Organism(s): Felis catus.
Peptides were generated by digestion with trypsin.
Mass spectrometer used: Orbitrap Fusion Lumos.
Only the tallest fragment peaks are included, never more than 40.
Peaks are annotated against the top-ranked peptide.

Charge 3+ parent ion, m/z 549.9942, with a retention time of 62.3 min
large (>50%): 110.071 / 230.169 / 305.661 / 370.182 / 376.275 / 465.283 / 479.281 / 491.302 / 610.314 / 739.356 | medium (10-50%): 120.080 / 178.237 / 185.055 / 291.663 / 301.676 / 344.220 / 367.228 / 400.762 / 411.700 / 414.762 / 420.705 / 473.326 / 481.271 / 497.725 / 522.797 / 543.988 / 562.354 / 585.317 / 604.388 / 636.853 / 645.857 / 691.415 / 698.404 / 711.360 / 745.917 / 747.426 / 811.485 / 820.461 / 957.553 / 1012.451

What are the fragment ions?
  376.275 y1
  491.302 y2
  604.388 y3
  691.415 y4
  820.461 y5
  301.676 b3^2
  414.762 b5^2
  957.553 b6
  479.281 b6^2
  522.797 b7^2
  636.853 b9^2
  585.317 b3-NH3
  698.404 b4-NH3
  811.485 b5-NH3
  543.988 prec-H2O^3
  230.169 intact tag

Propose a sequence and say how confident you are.
[+229.1629]-RSELLESLDK[+229.1629]
Chance of being right: 99%

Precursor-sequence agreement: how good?
The error is -0.1 ppm, given a calculated m/z of 549.9942.

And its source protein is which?
Pregnancy zone protein-like (PZP, A0ABI7YCX2), residues 1171 to 1180.

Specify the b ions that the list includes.
b3, b5, b6, b7 and b9.